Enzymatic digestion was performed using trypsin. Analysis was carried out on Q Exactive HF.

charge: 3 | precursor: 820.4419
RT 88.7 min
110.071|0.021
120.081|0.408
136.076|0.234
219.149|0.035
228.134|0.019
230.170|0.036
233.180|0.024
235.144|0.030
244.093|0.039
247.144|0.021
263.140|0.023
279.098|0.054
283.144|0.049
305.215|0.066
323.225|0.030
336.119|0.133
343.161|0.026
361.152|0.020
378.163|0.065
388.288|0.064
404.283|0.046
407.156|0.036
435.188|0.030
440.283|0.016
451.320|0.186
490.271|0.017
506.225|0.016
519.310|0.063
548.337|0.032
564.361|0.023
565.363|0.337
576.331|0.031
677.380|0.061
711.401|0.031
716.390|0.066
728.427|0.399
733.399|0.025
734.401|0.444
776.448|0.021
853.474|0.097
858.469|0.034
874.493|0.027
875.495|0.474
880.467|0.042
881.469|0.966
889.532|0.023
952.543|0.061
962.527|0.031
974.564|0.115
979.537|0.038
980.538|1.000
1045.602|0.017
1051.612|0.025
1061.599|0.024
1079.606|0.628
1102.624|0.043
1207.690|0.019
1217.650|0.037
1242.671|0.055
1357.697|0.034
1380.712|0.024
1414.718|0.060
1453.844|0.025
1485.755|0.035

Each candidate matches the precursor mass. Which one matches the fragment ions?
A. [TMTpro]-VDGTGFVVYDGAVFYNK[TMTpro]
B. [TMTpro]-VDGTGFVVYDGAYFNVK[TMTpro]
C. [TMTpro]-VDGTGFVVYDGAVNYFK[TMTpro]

A fits best. How many b and y ions match? 21 for A, 18 for B and 19 for C.

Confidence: firm
Peak identities: 980.54 [b7] | 881.47 [b6] | 1079.61 [b8] | 875.50 [y4] | 734.40 [b5] | 120.08 [immonium F] | 728.43 [y3] | 565.36 [y2] | 136.08 [immonium Y] | 451.32 [y1] | 336.12 [internal YDG] | 974.56 [y5] | 853.47 [a6] | 716.39 [b5-H2O] | 305.22 [intact tag] | 378.16 [internal VYD] | 519.31 [b2] | 677.38 [b4] | 952.54 [a7] | 1414.72 [b11] | 1242.67 [b9] | 279.10 [internal YD] | 404.28 [b1] | 1102.62 [y7] | 244.09 [internal DGA] | 1217.65 [y8] | 407.16 [internal YDGA] | 1485.76 [b12] | 219.15 [internal FV-CO] | 1357.70 [b10] | 858.47 [y4-NH3] | 548.34 [a3] | 576.33 [b3] | 962.53 [b7-H2O] | 711.40 [y3-NH3] | 435.19 [internal VYDG] | 235.14 [internal VY-CO] | 343.16 [internal DGAV] | 1051.61 [a8] | 1061.60 [b8-H2O] | 1380.71 [y9] | 263.14 [internal VY] | 247.14 [internal FV] | 228.13 [internal GAV] | 1045.60 [y6]